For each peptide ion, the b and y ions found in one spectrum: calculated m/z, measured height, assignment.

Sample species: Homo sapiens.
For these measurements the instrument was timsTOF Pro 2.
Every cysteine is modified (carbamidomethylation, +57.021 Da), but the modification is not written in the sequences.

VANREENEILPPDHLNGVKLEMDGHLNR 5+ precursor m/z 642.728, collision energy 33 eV
m/z:171.113 | height:549 | assignment:b2+
m/z:402.246 | height:425 | assignment:y3+
m/z:421.701 | height:699 | assignment:y7++
m/z:471.717 | height:999 | assignment:b8++
m/z:486.222 | height:712 | assignment:y8++
m/z:539.305 | height:450 | assignment:y4+
m/z:542.764 | height:375 | assignment:y9++
m/z:570.299 | height:493 | assignment:b5+
m/z:596.326 | height:500 | assignment:y5+
m/z:606.811 | height:593 | assignment:y10++
m/z:656.346 | height:537 | assignment:y11++
m/z:699.342 | height:468 | assignment:b6+
m/z:798.420 | height:368 | assignment:y14++
m/z:813.385 | height:587 | assignment:b7+
m/z:842.394 | height:406 | assignment:y7+
m/z:866.949 | height:175 | assignment:y15++
m/z:942.428 | height:624 | assignment:b8+
m/z:971.436 | height:256 | assignment:y8+
m/z:972.989 | height:506 | assignment:y17++
m/z:999.506 | height:462 | assignment:b18++
m/z:1021.515 | height:818 | assignment:y18++
m/z:1055.512 | height:805 | assignment:b9+
m/z:1078.057 | height:356 | assignment:y19++
m/z:1084.520 | height:281 | assignment:y9+
m/z:1168.596 | height:337 | assignment:b10+

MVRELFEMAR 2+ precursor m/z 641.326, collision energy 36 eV
m/z:377.197 | height:471 | assignment:y3+
m/z:387.217 | height:999 | assignment:b3+
m/z:506.239 | height:633 | assignment:y4+
m/z:516.260 | height:70 | assignment:b4+
m/z:629.344 | height:345 | assignment:b5+
m/z:653.308 | height:584 | assignment:y5+
m/z:766.392 | height:682 | assignment:y6+
m/z:776.412 | height:577 | assignment:b6+
m/z:895.434 | height:352 | assignment:y7+
m/z:905.455 | height:500 | assignment:b7+
m/z:1036.495 | height:478 | assignment:b8+
m/z:1107.533 | height:492 | assignment:b9+

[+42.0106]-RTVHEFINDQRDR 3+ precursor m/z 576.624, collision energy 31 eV
m/z:300.167 | height:479 | assignment:b2+
m/z:402.191 | height:891 | assignment:y6++
m/z:458.733 | height:515 | assignment:y7++
m/z:463.248 | height:515 | assignment:b7++
m/z:574.306 | height:323 | assignment:y4+
m/z:577.783 | height:515 | assignment:b9++
m/z:641.812 | height:532 | assignment:b10++
m/z:714.853 | height:670 | assignment:y11++
m/z:803.375 | height:999 | assignment:y6+
m/z:812.405 | height:144 | assignment:b6+
m/z:916.460 | height:544 | assignment:y7+
m/z:925.489 | height:658 | assignment:b7+

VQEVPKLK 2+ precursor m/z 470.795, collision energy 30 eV
m/z:228.134 | height:232 | assignment:b2+
m/z:260.197 | height:289 | assignment:y2+
m/z:357.177 | height:306 | assignment:b3+
m/z:388.292 | height:197 | assignment:y3+
m/z:456.245 | height:123 | assignment:b4+
m/z:485.345 | height:999 | assignment:y4+
m/z:584.413 | height:580 | assignment:y5+
m/z:713.456 | height:865 | assignment:y6+
m/z:794.477 | height:264 | assignment:b7+
m/z:841.514 | height:320 | assignment:y7+

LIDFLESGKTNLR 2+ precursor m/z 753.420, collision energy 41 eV
m/z:342.202 | height:932 | assignment:b3+
m/z:402.246 | height:864 | assignment:y3+
m/z:489.271 | height:471 | assignment:b4+
m/z:503.294 | height:451 | assignment:y4+
m/z:602.355 | height:596 | assignment:b5+
m/z:631.389 | height:528 | assignment:y5+
m/z:688.410 | height:183 | assignment:y6+
m/z:731.397 | height:682 | assignment:b6+
m/z:775.442 | height:826 | assignment:y7+
m/z:818.429 | height:528 | assignment:b7+
m/z:904.485 | height:999 | assignment:y8+
m/z:1017.569 | height:432 | assignment:y9+
m/z:1104.594 | height:653 | assignment:b10+
m/z:1164.637 | height:528 | assignment:y10+
m/z:1279.664 | height:509 | assignment:y11+

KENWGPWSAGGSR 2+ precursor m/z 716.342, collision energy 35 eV
m/z:376.194 | height:951 | assignment:y4+
m/z:447.231 | height:213 | assignment:y5+
m/z:534.263 | height:252 | assignment:y6+
m/z:558.267 | height:562 | assignment:b4+
m/z:615.289 | height:863 | assignment:b5+
m/z:720.342 | height:999 | assignment:y7+
m/z:817.395 | height:621 | assignment:y8+
m/z:874.417 | height:524 | assignment:y9+
m/z:1060.496 | height:553 | assignment:y10+
m/z:1174.539 | height:534 | assignment:y11+
m/z:1303.581 | height:495 | assignment:y12+

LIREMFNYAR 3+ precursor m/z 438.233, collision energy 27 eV
m/z:383.277 | height:453 | assignment:b3+
m/z:409.219 | height:999 | assignment:y3+
m/z:512.319 | height:680 | assignment:b4+
m/z:523.262 | height:666 | assignment:y4+
m/z:543.761 | height:510 | assignment:y8++
m/z:569.789 | height:432 | assignment:b9++
m/z:600.303 | height:957 | assignment:y9++
m/z:643.360 | height:539 | assignment:b5+
m/z:670.331 | height:326 | assignment:y5+
m/z:790.428 | height:829 | assignment:b6+
m/z:801.371 | height:241 | assignment:y6+
m/z:904.471 | height:319 | assignment:b7+
m/z:930.414 | height:241 | assignment:y7+

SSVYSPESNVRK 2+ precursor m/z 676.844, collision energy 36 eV
m/z:603.357 | height:999 | assignment:y5+
m/z:732.400 | height:620 | assignment:y6+
m/z:829.453 | height:735 | assignment:y7+
m/z:837.362 | height:528 | assignment:b8+
m/z:916.485 | height:436 | assignment:y8+
m/z:951.405 | height:356 | assignment:b9+
m/z:1050.474 | height:632 | assignment:b10+
m/z:1079.548 | height:379 | assignment:y9+
m/z:1178.616 | height:586 | assignment:y10+

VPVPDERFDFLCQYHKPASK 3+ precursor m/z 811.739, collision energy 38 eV
m/z:296.197 | height:524 | assignment:b3+
m/z:305.182 | height:443 | assignment:y3+
m/z:402.235 | height:680 | assignment:y4+
m/z:530.330 | height:856 | assignment:y5+
m/z:658.338 | height:425 | assignment:b11++
m/z:667.389 | height:256 | assignment:y6+
m/z:738.353 | height:512 | assignment:b12++
m/z:747.364 | height:668 | assignment:y12++
m/z:802.382 | height:150 | assignment:b13++
m/z:830.452 | height:300 | assignment:y7+
m/z:952.443 | height:999 | assignment:b15++
m/z:958.510 | height:425 | assignment:y8+
m/z:963.470 | height:543 | assignment:y15++
m/z:1016.491 | height:400 | assignment:b16++
m/z:1069.510 | height:699 | assignment:y17++
m/z:1100.536 | height:56 | assignment:b18++
m/z:1167.570 | height:468 | assignment:y19++
m/z:1475.699 | height:244 | assignment:b12+

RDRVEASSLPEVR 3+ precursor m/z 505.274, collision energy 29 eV
m/z:274.187 | height:316 | assignment:y2+
m/z:364.196 | height:359 | assignment:b6++
m/z:403.230 | height:312 | assignment:y3+
m/z:407.712 | height:553 | assignment:b7++
m/z:451.228 | height:383 | assignment:b8++
m/z:500.283 | height:656 | assignment:y4+
m/z:507.770 | height:332 | assignment:b9++
m/z:527.305 | height:482 | assignment:b4+
m/z:613.367 | height:229 | assignment:y5+
m/z:620.818 | height:999 | assignment:b11++
m/z:621.844 | height:225 | assignment:y11++
m/z:670.352 | height:304 | assignment:b12++
m/z:679.357 | height:300 | assignment:y12++
m/z:700.399 | height:316 | assignment:y6+
m/z:787.431 | height:340 | assignment:y7+
m/z:987.511 | height:130 | assignment:y9+
m/z:1014.533 | height:213 | assignment:b9+
m/z:1086.579 | height:170 | assignment:y10+